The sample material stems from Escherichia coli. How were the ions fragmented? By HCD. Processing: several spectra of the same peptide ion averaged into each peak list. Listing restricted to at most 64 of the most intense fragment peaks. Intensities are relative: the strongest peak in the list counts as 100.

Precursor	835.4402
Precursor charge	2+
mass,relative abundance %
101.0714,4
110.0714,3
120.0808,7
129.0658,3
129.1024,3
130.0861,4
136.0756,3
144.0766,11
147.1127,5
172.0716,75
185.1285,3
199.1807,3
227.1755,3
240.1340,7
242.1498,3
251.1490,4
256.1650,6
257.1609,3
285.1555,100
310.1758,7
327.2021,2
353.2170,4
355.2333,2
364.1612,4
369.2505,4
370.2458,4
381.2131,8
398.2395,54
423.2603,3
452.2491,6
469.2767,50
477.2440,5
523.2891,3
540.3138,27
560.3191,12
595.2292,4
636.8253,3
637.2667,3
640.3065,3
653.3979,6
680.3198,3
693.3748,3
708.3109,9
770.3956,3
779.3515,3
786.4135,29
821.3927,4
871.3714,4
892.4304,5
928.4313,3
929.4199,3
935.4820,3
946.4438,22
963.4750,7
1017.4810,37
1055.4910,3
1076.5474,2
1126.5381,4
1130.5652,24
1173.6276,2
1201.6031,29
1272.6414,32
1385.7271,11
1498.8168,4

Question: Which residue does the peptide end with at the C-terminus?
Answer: K, lysine.

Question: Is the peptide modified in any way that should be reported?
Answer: Yes. Modification entry: carbamylation on the N-terminus and carbamidomethylation on C8.

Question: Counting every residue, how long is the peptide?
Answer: 14 residues long.

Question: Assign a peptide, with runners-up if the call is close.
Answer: [+43.0058]-QLLAALAC[+57.0215]PEHLYK
Match confidence: 0.99

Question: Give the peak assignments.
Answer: 147.1127 is y1, 310.1758 is y2, 423.2603 is y3, 560.3191 is y4, 786.4135 is y6, 946.4438 is y7, 1017.4810 is y8, 1130.5652 is y9, 1201.6031 is y10, 1272.6414 is y11, 636.8253 is y11^2, 1385.7271 is y12, 1498.8168 is y13, 172.0716 is b1, 285.1555 is b2, 398.2395 is b3, 469.2767 is b4, 540.3138 is b5, 653.3979 is b6, 129.1024 is y1-18, 130.0861 is y1-17, 928.4313 is y7-18, 929.4199 is y7-17, 381.2131 is b3-17, 452.2491 is b4-17, 523.2891 is b5-17, 144.0766 is a1, 257.1609 is a2, 370.2458 is a3, 185.1285 is internal LA, 199.1807 is internal LL-28, 227.1755 is internal LL, 251.1490 is internal HL, 256.1650 is internal LAA, 327.2021 is internal AALA, 364.1612 is internal PEH, 369.2505 is internal LLAA, 477.2440 is internal PEHL, 640.3065 is internal PEHLY, 101.0714 is imm(Q), 110.0714 is imm(H), 136.0756 is imm(Y)

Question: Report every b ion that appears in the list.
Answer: b1, b2, b3, b4, b5 and b6.

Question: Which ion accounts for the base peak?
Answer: The identity of the m/z 285.1555 peak is b2: the first 2 residues (QL), charge 1+.

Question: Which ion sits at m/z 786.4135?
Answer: The peak at m/z 786.4135 is y6: the last 6 residues (PEHLYK), charge 1+.

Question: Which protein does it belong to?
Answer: NH(3)-dependent NAD(+) synthetase (nadE, P18843), residues 194 to 207.